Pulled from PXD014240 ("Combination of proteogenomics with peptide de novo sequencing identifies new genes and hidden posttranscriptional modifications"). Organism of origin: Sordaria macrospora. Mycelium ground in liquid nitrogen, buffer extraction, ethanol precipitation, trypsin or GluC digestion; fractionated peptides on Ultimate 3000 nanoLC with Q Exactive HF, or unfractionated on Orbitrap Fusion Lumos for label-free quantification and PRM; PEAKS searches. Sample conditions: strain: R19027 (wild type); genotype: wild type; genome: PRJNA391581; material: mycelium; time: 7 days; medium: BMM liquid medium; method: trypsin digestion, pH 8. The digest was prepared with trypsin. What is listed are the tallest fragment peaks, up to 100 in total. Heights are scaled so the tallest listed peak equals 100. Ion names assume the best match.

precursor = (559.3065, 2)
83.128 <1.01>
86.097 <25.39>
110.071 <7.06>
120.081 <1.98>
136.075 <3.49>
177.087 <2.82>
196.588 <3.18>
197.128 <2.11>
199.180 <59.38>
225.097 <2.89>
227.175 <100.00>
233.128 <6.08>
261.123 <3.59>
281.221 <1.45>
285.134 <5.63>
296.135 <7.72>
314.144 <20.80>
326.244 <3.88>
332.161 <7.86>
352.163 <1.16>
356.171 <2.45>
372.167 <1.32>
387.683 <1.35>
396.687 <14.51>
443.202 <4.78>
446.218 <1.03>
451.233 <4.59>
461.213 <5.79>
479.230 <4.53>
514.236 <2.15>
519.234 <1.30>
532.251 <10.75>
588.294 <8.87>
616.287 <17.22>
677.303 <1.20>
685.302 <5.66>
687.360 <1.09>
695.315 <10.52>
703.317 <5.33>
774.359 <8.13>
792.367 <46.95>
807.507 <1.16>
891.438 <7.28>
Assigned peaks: {"L/I immonium": 86.097, "H immonium": 110.071, "F immonium": 120.081, "Y immonium": 136.075, "y2": 177.087, "internal VP": 197.128, "a2": 199.180, "internal HS": 225.097, "b2": 227.175, "internal PY-CO": 233.128, "internal PY": 261.123, "internal FH": 285.134, "y3-H2O": 296.135, "y3": 314.144, "b3": 326.244, "internal PYA": 332.161, "internal AFH": 356.171, "internal FHS": 372.167, "y7-H2O++": 387.683, "y7++": 396.687, "y4-H2O": 443.202, "y8++": 446.218, "y4": 461.213, "internal PYAF": 479.230, "y5-H2O": 514.236, "internal YAFH": 519.234, "y5": 532.251, "internal PYAFH": 616.287, "y6-H2O": 677.303, "y6": 695.315, "internal PYAFHS": 703.317, "y7-H2O": 774.359, "y7": 792.367, "y8": 891.438}
Interpretation: LLVPYAFHSA
Chance of being right: 99%
Mods: none; Elemental formula: C55H80N12O13; Theoretical neutral mass: 1116.5968 Da; Explained intensity: 94%; Backbone bonds with an ion: 7 of 9; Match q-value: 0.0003; Measured neutral mass: 1116.598 Da